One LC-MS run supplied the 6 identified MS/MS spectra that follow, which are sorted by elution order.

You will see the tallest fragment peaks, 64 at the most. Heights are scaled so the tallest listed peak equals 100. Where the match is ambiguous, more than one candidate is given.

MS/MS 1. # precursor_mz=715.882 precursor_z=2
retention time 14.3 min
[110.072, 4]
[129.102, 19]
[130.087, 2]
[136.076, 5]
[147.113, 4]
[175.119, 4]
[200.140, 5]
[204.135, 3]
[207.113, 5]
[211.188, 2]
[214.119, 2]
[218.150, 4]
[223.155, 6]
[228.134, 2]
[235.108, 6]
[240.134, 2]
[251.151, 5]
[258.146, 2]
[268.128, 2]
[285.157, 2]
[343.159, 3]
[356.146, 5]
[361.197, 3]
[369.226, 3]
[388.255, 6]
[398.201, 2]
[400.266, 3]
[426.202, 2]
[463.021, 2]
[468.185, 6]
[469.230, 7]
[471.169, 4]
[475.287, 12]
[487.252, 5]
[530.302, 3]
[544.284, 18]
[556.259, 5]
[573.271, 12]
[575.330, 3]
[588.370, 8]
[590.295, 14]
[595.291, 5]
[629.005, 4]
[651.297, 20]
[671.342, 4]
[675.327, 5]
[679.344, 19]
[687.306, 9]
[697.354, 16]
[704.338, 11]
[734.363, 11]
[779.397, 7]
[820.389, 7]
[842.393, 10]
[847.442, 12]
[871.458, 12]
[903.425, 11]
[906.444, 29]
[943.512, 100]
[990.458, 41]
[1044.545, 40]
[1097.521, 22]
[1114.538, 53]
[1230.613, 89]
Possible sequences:
- AKGETPEEISGLAK isolated at M+1 0.99
PTMs: none | Chemical formula: C61H104N16O23 | From protein: anthranilate phosphoribosyltransferase (PPAR00522_LOCUS7589, A0A7S0UT03)
Annotated peaks:
[110.072, 4] none
[129.102, 19] y_1-H2O
[130.087, 2] y_1-NH3
[136.076, 5] none
[147.113, 4] y_1
[175.119, 4] none
[200.140, 5] b_2
[204.135, 3] none
[207.113, 5] none
[211.188, 2] none
[214.119, 2] none
[218.150, 4] y_2
[223.155, 6] none
[228.134, 2] none
[235.108, 6] none
[240.134, 2] b_3-NH3
[251.151, 5] none
[258.146, 2] internal ISG
[268.128, 2] none
[285.157, 2] none
[343.159, 3] none
[356.146, 5] internal PEE
[361.197, 3] none
[369.226, 3] none
[388.255, 6] y_4
[398.201, 2] none
[400.266, 3] none
[426.202, 2] none
[463.021, 2] none
[468.185, 6] none
[469.230, 7] b_9-H2O 2+
[471.169, 4] none
[475.287, 12] y_5
[487.252, 5] b_5
[530.302, 3] none
[544.284, 18] none
[556.259, 5] internal PEEIS
[573.271, 12] none
[575.330, 3] none
[588.370, 8] y_6
[590.295, 14] none
[595.291, 5] none
[629.005, 4] none
[651.297, 20] none
[671.342, 4] y_13-NH3 2+
[675.327, 5] none
[679.344, 19] none
[687.306, 9] none
[697.354, 16] none
[704.338, 11] none
[734.363, 11] none
[779.397, 7] none
[820.389, 7] none
[842.393, 10] b_8
[847.442, 12] none
[871.458, 12] none
[903.425, 11] none
[906.444, 29] none
[943.512, 100] y_9
[990.458, 41] none
[1044.545, 40] y_10
[1097.521, 22] none
[1114.538, 53] none
[1230.613, 89] y_12

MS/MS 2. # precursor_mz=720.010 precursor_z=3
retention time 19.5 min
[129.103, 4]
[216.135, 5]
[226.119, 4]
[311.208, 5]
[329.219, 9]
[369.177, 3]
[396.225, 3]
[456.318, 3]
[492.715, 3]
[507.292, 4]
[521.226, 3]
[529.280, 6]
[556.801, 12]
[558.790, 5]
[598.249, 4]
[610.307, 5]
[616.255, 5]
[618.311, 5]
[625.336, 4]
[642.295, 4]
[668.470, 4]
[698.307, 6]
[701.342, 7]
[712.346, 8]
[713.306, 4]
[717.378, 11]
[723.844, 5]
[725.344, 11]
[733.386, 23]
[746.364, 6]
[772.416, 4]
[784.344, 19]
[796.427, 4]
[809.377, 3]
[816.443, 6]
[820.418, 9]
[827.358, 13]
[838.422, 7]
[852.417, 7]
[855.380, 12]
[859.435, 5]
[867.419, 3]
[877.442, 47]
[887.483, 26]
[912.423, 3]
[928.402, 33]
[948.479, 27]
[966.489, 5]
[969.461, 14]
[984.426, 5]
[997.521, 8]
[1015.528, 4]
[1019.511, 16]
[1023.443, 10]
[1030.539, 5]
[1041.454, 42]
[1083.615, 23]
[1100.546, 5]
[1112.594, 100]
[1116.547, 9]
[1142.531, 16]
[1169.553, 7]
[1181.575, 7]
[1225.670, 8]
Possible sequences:
- APADSSSPAAEGPAAGSPEAAFAK isolated at M+1 0.95
PTMs: none | Chemical formula: C92H141N25O35 | From protein: tRNA-binding domain-containing protein (PPAR00522_LOCUS13356, A0A7S0YII0)
Annotated peaks:
[129.103, 4] y_1-H2O
[216.135, 5] none
[226.119, 4] internal GPA
[311.208, 5] none
[329.219, 9] none
[369.177, 3] internal PAAE
[396.225, 3] none
[456.318, 3] none
[492.715, 3] none
[507.292, 4] y_5
[521.226, 3] none
[529.280, 6] none
[556.801, 12] none
[558.790, 5] y_12 2+
[598.249, 4] b_7-H2O
[610.307, 5] none
[616.255, 5] b_7
[618.311, 5] none
[625.336, 4] none
[642.295, 4] none
[668.470, 4] none
[698.307, 6] none
[701.342, 7] none
[712.346, 8] none
[713.306, 4] b_8
[717.378, 11] none
[723.844, 5] none
[725.344, 11] none
[733.386, 23] y_7
[746.364, 6] none
[772.416, 4] none
[784.344, 19] b_9
[796.427, 4] none
[809.377, 3] none
[816.443, 6] none
[820.418, 9] y_8
[827.358, 13] none
[838.422, 7] none
[852.417, 7] none
[855.380, 12] b_10
[859.435, 5] y_9-H2O
[867.419, 3] none
[877.442, 47] y_9
[887.483, 26] none
[912.423, 3] none
[928.402, 33] none
[948.479, 27] y_10
[966.489, 5] none
[969.461, 14] none
[984.426, 5] b_11
[997.521, 8] none
[1015.528, 4] none
[1019.511, 16] y_11
[1023.443, 10] b_12-H2O
[1030.539, 5] none
[1041.454, 42] b_12
[1083.615, 23] none
[1100.546, 5] none
[1112.594, 100] none
[1116.547, 9] none
[1142.531, 16] none
[1169.553, 7] none
[1181.575, 7] none
[1225.670, 8] none

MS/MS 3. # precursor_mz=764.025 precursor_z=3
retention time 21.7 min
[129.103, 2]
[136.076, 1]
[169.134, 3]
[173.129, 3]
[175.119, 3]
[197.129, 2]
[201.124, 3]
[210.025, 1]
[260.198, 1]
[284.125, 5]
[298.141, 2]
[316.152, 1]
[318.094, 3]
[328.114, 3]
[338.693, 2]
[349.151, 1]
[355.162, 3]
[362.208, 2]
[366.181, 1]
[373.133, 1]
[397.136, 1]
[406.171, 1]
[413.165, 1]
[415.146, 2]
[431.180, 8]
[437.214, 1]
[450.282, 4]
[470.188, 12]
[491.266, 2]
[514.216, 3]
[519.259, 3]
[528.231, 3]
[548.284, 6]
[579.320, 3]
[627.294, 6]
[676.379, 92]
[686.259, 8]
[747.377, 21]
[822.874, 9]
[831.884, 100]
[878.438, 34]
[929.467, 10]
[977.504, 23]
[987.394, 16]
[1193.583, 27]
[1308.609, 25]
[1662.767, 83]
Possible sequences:
- LSDDPVPADADSEVSDPEFRK isolated at M+1 0.99
PTMs: none | Chemical formula: C97H149N25O39 | From protein: Deoxyhypusine synthase (PPAR00522_LOCUS16454, A0A7S0VGR4)
Annotated peaks:
[129.103, 2] y_1-H2O
[136.076, 1] none
[169.134, 3] internal PV-CO
[173.129, 3] a_2
[175.119, 3] none
[197.129, 2] internal PV
[201.124, 3] b_2
[210.025, 1] none
[260.198, 1] none
[284.125, 5] internal PAD
[298.141, 2] b_3-H2O
[316.152, 1] b_3
[318.094, 3] internal SDD
[328.114, 3] internal DDP
[338.693, 2] y_5 2+
[349.151, 1] none
[355.162, 3] internal PADA
[362.208, 2] none
[366.181, 1] none
[373.133, 1] internal ADAD
[397.136, 1] none
[406.171, 1] none
[413.165, 1] b_4-H2O
[415.146, 2] internal SDDP
[431.180, 8] b_4
[437.214, 1] none
[450.282, 4] y_3
[470.188, 12] internal PADAD
[491.266, 2] none
[514.216, 3] none
[519.259, 3] none
[528.231, 3] b_5
[548.284, 6] none
[579.320, 3] y_4
[627.294, 6] b_6
[676.379, 92] y_5
[686.259, 8] none
[747.377, 21] none
[822.874, 9] y_15-H2O 2+
[831.884, 100] y_15 2+
[878.438, 34] y_7
[929.467, 10] none
[977.504, 23] y_8
[987.394, 16] none
[1193.583, 27] y_10
[1308.609, 25] y_11
[1662.767, 83] y_15

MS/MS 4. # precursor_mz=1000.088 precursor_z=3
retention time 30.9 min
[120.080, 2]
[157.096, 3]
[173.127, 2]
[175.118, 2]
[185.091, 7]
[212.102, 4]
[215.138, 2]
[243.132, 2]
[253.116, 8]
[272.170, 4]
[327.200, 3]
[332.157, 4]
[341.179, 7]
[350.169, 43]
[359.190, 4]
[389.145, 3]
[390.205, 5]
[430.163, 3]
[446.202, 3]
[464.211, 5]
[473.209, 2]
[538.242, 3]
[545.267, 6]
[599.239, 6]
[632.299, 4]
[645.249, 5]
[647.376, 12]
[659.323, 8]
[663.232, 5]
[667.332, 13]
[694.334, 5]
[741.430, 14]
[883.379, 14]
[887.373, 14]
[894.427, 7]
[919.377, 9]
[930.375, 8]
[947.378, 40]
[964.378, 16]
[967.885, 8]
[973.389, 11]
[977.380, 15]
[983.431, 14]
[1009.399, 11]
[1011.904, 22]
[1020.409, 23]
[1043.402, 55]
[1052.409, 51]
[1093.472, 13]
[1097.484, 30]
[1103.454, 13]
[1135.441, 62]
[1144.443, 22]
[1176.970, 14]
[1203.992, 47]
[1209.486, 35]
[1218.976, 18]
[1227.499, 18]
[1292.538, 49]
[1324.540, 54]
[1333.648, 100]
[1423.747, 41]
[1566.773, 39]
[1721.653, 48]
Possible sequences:
- EM[+15.9949]DRDVNAPNMETSDHSASPSFVNPSF isolated at M+1 0.90
PTMs: oxidation on M2 | Chemical formula: C124H185N35O48S2 | From protein: Limiting CO2-inducible protein B/C beta carbonyic anhydrase domain-containing protein (PPAR00522_LOCUS7207, A0A7S0YBD0)
Annotated peaks:
[120.080, 2] immonium F
[157.096, 3] internal SP-CO
[173.127, 2] none
[175.118, 2] none
[185.091, 7] internal SP
[212.102, 4] internal PN
[215.138, 2] none
[243.132, 2] none
[253.116, 8] y_2
[272.170, 4] none
[327.200, 3] none
[332.157, 4] y_3-H2O
[341.179, 7] none
[350.169, 43] y_3
[359.190, 4] none
[389.145, 3] none
[390.205, 5] none
[430.163, 3] b_7-NH3 2+
[446.202, 3] y_4-H2O
[464.211, 5] y_4
[473.209, 2] none
[538.242, 3] none
[545.267, 6] y_5-H2O
[599.239, 6] b_5-CH4SO
[632.299, 4] none
[645.249, 5] b_11 2+
[647.376, 12] none
[659.323, 8] none
[663.232, 5] b_5
[667.332, 13] none
[694.334, 5] none
[741.430, 14] none
[883.379, 14] b_8-CH4SO
[887.373, 14] none
[894.427, 7] y_8
[919.377, 9] none
[930.375, 8] none
[947.378, 40] b_8
[964.378, 16] b_17-H2O 2+
[967.885, 8] none
[973.389, 11] b_17 2+
[977.380, 15] none
[983.431, 14] none
[1009.399, 11] none
[1011.904, 22] none
[1020.409, 23] none
[1043.402, 55] b_19-H2O 2+
[1052.409, 51] b_19 2+
[1093.472, 13] none
[1097.484, 30] none
[1103.454, 13] none
[1135.441, 62] b_21-H2O 2+
[1144.443, 22] b_21 2+
[1176.970, 14] none
[1203.992, 47] none
[1209.486, 35] b_22-NH3 2+
[1218.976, 18] none
[1227.499, 18] none
[1292.538, 49] none
[1324.540, 54] b_24 2+
[1333.648, 100] none
[1423.747, 41] none
[1566.773, 39] none
[1721.653, 48] b_15

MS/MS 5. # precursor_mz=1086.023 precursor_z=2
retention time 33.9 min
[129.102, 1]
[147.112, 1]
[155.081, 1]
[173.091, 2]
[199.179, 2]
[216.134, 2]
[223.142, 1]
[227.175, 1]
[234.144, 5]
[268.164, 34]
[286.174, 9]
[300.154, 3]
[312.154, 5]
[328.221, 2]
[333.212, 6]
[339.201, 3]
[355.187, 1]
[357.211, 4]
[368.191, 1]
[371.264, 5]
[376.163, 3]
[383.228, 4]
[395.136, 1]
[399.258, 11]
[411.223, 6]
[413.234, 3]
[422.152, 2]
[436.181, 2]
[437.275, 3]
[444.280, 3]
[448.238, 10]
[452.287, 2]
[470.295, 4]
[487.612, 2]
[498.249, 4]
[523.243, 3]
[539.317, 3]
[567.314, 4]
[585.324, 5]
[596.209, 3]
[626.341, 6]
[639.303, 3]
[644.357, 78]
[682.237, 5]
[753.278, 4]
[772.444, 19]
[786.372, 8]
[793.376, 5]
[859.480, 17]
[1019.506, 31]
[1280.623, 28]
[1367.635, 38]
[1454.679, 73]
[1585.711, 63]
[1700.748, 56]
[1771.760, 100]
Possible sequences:
- ATLIADMSSNFC[+57.0215]SKPVDVSK isolated at M+1 0.99
PTMs: carbamidomethylation on C12 | Chemical formula: C92H152N24O32S2 | From protein: Phosphoserine aminotransferase (PPAR00522_LOCUS22059, A0A7S0VRF6)
Annotated peaks:
[129.102, 1] y_1-H2O
[147.112, 1] y_1
[155.081, 1] b_2-H2O
[173.091, 2] b_2
[199.179, 2] internal LI-CO
[216.134, 2] y_2-H2O
[223.142, 1] none
[227.175, 1] internal LI
[234.144, 5] y_2
[268.164, 34] b_3-H2O
[286.174, 9] b_3
[300.154, 3] internal IAD
[312.154, 5] internal PVD
[328.221, 2] internal TLI
[333.212, 6] y_3
[339.201, 3] none
[355.187, 1] none
[357.211, 4] none
[368.191, 1] none
[371.264, 5] a_4
[376.163, 3] internal C[+57.0215]SK
[383.228, 4] none
[395.136, 1] internal FC[+57.0215]S
[399.258, 11] b_4
[411.223, 6] internal PVDV
[413.234, 3] internal LIAD
[422.152, 2] none
[436.181, 2] internal SSNF
[437.275, 3] none
[444.280, 3] none
[448.238, 10] y_4
[452.287, 2] b_5-H2O
[470.295, 4] b_5
[487.612, 2] none
[498.249, 4] internal PVDVS
[523.243, 3] none
[539.317, 3] none
[567.314, 4] b_6-H2O
[585.324, 5] b_6
[596.209, 3] none
[626.341, 6] y_6-H2O
[639.303, 3] none
[644.357, 78] y_6
[682.237, 5] none
[753.278, 4] none
[772.444, 19] y_7
[786.372, 8] none
[793.376, 5] y_14 2+
[859.480, 17] y_8
[1019.506, 31] y_9
[1280.623, 28] y_11
[1367.635, 38] y_12
[1454.679, 73] y_13
[1585.711, 63] y_14
[1700.748, 56] y_15
[1771.760, 100] y_16

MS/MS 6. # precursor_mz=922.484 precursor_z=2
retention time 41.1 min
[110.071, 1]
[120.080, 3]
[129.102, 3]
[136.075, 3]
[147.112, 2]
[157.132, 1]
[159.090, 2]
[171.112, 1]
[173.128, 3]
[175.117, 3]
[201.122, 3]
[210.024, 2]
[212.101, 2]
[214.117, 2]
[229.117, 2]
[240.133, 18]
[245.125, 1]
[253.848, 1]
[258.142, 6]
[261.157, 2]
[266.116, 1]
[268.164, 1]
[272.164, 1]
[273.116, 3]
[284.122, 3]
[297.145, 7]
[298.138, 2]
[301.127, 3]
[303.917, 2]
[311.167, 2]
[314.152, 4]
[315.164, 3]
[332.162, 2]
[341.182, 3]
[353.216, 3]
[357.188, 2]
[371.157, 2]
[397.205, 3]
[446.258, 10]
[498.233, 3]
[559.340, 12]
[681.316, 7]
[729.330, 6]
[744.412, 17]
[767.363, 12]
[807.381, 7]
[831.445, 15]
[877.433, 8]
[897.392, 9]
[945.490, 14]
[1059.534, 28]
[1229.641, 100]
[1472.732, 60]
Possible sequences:
- GTVIGWGLNNSGQLGLEK isolated at M+1 0.99
PTMs: none | Chemical formula: C81H131N23O26 | From protein: RCC1-like domain-containing protein (PPAR00522_LOCUS16651, A0A7S0VH72)
Annotated peaks:
[110.071, 1] none
[120.080, 3] none
[129.102, 3] y_1-H2O
[136.075, 3] none
[147.112, 2] y_1
[157.132, 1] none
[159.090, 2] immonium W
[171.112, 1] internal IG
[173.128, 3] internal TV-CO
[175.117, 3] none
[201.122, 3] internal TV
[210.024, 2] none
[212.101, 2] none
[214.117, 2] none
[229.117, 2] none
[240.133, 18] b_3-H2O
[245.125, 1] none
[253.848, 1] none
[258.142, 6] b_3
[261.157, 2] none
[266.116, 1] none
[268.164, 1] none
[272.164, 1] none
[273.116, 3] internal SGQ
[284.122, 3] none
[297.145, 7] none
[298.138, 2] none
[301.127, 3] internal GWG
[303.917, 2] none
[311.167, 2] none
[314.152, 4] none
[315.164, 3] none
[332.162, 2] none
[341.182, 3] none
[353.216, 3] b_4-H2O
[357.188, 2] internal IGW
[371.157, 2] none
[397.205, 3] none
[446.258, 10] y_4
[498.233, 3] none
[559.340, 12] y_5
[681.316, 7] none
[729.330, 6] none
[744.412, 17] y_7
[767.363, 12] none
[807.381, 7] none
[831.445, 15] y_8
[877.433, 8] none
[897.392, 9] none
[945.490, 14] y_9
[1059.534, 28] y_10
[1229.641, 100] y_12
[1472.732, 60] y_14

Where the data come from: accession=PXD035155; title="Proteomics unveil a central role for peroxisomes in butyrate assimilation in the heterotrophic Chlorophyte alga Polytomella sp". The sample was prepared from Polytomella sp. SAG 198.80. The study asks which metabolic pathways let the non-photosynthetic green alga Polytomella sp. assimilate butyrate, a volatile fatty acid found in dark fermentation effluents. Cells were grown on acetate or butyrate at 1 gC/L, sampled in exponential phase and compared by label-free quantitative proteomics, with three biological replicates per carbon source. Experimental condition: strain: SAG 198.80; material: cells; medium: HAP medium with acetate (1 gC/L); time: exponential growth phase. The digestion used trypsin. Spectrometer: Q Exactive HF.